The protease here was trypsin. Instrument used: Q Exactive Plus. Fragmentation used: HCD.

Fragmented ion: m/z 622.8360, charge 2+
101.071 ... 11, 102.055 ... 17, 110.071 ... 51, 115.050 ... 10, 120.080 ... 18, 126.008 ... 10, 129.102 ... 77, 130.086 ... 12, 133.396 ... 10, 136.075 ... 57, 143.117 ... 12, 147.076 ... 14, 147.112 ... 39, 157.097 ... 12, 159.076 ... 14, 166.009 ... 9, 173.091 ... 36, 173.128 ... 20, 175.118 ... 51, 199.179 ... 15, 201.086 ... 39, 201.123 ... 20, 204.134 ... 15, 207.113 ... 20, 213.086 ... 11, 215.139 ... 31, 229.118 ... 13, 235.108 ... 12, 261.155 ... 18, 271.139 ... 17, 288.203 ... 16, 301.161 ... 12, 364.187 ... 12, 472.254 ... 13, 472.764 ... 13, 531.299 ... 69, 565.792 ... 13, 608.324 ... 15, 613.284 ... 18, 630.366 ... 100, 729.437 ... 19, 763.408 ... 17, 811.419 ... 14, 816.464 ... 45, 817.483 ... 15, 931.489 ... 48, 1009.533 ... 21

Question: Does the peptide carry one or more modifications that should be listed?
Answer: Yes. On the peptide: a diglycine remnant of ubiquitin on K10.

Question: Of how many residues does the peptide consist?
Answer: The peptide has 11 residues.

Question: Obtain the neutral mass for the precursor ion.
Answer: 1243.657 Da, from (m/z − 1.00728) × 2.

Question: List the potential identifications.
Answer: AEIDSVVGGK[GG]R (near certain)

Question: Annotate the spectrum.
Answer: {"102.055": "imm E", "173.091": "a_2", "175.118": "y_1", "201.086": "b_2", "531.299": "y_4", "630.366": "y_5", "729.437": "y_6", "816.464": "y_7", "931.489": "y_8"}